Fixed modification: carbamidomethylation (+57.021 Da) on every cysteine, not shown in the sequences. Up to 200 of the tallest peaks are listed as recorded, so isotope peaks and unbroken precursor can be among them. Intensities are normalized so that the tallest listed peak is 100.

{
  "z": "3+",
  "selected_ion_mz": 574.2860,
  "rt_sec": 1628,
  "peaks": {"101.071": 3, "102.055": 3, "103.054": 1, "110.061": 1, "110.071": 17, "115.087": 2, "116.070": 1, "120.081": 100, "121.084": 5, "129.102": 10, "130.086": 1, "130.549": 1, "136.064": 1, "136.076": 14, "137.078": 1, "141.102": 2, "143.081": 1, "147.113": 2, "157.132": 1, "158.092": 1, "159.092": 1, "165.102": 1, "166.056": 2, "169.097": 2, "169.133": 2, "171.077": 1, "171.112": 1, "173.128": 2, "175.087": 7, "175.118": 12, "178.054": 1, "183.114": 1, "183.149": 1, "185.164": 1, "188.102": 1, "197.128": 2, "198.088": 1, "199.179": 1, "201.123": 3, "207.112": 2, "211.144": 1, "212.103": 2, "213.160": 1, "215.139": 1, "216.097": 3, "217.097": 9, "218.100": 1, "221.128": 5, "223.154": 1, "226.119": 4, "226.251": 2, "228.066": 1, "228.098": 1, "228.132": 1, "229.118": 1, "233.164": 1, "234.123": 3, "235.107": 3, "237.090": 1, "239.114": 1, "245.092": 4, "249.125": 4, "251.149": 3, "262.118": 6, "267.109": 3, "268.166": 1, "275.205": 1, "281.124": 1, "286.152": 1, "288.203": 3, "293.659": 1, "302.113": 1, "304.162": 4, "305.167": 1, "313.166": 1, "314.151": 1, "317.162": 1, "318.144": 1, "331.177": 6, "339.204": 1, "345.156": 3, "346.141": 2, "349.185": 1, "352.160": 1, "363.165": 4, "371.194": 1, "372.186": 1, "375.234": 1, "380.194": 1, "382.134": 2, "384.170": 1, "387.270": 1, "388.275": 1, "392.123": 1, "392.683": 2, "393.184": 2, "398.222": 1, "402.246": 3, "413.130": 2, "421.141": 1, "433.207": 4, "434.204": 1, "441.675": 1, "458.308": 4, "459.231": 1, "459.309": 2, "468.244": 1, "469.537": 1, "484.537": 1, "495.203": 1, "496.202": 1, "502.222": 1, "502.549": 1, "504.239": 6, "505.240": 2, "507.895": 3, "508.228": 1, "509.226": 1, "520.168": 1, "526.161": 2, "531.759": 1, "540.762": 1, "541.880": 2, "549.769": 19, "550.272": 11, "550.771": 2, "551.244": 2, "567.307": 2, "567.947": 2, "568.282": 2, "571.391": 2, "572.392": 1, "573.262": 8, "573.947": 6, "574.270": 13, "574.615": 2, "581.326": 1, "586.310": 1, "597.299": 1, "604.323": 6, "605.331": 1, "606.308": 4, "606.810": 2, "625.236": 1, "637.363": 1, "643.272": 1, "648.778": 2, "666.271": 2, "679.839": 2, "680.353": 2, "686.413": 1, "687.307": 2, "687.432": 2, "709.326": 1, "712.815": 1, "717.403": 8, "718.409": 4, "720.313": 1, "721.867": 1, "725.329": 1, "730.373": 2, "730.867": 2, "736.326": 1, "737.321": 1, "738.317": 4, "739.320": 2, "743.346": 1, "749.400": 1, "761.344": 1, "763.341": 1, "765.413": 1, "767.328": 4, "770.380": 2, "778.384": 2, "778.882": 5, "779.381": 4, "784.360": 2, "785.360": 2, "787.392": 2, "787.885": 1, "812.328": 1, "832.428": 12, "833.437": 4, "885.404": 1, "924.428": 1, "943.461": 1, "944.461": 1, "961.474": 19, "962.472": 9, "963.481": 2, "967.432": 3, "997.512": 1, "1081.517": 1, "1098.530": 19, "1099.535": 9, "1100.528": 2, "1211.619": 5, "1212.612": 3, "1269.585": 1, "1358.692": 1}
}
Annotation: 175.118 is y1; 288.203 is y2; 402.246 is y3; 604.323 is y4; 717.403 is y5; 832.428 is y6; 961.474 is y7; 1098.530 is y8; 549.769 is y8 2+; 1211.619 is y9; 606.308 is y9 2+; 1358.692 is y10; 679.839 is y10 2+; 730.373 is y11 2+; 787.392 is y12 2+; 262.118 is b2; 363.165 is b3; 158.092 is y1-NH3; 586.310 is y4-H2O; 943.461 is y7-H2O; 1081.517 is y8-NH3; 540.762 is y8-H2O 2+; 597.299 is y9-H2O 2+; 778.384 is y12-H2O 2+; 778.882 is y12-NH3 2+; 245.092 is b2-NH3; 345.156 is b3-H2O; 346.141 is b3-NH3; 743.346 is b6-NH3; 234.123 is a2; 568.282 is prec-H2O 3+; 188.102 is int NT-CO; 198.088 is int NT-H2O; 201.123 is int DL-CO; 216.097 is int NT; 221.128 is int TF-CO; 223.154 is int IH-CO; 228.132 is int NI; 229.118 is int DL; 239.114 is int HE-CO; 249.125 is int TF; 251.149 is int IH; 267.109 is int HE; 380.194 is int IHE; 382.134 is int HED; 102.055 is immonium E; 110.071 is immonium H; 120.081 is immonium F; 159.092 is immonium W; 121.084 is immonium F isotope; 550.272 is y8 2+ isotope; 550.771 is y8 2+ 2nd isotope; 605.331 is y4 isotope; 606.810 is y9 2+ isotope; 718.409 is y5 isotope; 779.381 is y12-NH3 2+ isotope; 833.437 is y6 isotope; 944.461 is y7-H2O isotope; 962.472 is y7 isotope; 963.481 is y7 2nd isotope; 1099.535 is y8 isotope; 1212.612 is y9 isotope
Possible identities:
#1 FNTFIHEDLW[+15.9949]NIR | very likely, 85%
Error: -0.4 ppm; Intensity explained: 58%; Precursor neutral mass: 1719.836 Da

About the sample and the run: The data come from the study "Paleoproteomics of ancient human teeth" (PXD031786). The sample was sourced from Homo sapiens. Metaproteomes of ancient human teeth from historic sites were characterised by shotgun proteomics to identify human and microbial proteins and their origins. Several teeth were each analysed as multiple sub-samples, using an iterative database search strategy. Digestion was done with trypsin. Which instrument? Orbitrap Exploris 480.